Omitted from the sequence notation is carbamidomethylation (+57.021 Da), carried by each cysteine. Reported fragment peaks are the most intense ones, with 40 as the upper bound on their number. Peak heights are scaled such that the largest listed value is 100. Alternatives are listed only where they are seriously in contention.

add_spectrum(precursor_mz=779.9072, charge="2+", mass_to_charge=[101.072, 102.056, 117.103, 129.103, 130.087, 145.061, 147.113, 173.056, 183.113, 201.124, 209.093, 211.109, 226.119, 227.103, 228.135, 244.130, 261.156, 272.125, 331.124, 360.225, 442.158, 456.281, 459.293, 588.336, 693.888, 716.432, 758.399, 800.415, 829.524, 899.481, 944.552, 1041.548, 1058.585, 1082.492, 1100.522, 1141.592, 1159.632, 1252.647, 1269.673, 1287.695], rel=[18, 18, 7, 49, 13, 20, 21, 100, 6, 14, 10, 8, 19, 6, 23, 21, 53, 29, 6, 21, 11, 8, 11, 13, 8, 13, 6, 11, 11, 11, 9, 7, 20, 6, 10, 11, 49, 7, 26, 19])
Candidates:
1. [Carbamyl]-EVQTNDLKEVVNK	very likely
Modified residues: carbamylation on the N-terminus; Formula: C65H111N19O25; Cleavages seen: 12 of 12; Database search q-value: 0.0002; Protein match: Small ribosomal subunit protein eS1 (RPS3A, P61247); Organism: Homo sapiens; Order taken from the database: none
Peaks accounted for: imm. Q = 101.07, imm. E = 102.06, y1-H2O = 129.10, y1-NH3 = 130.09, a1 = 145.06, y1 = 147.11, b1 = 173.06, internal-VQ = 228.14, a2 = 244.13, y2 = 261.16, b2 = 272.13, internal-TND = 331.12, y3 = 360.23, internal-KEVV = 456.28, y4 = 459.29, y5 = 588.34, y12++ = 693.89, y6 = 716.43, y7 = 829.52, y8 = 944.55, y9 = 1058.59, b9 = 1100.52, y10 = 1159.63, y11-H2O = 1269.67, y11 = 1287.70

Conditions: The sample comes from Homo sapiens. The peptides come from proteins digested with trypsin. Spectra were acquired on Q Exactive. Fragment peaks have been charge-reduced to 1+ wherever their charge could be determined.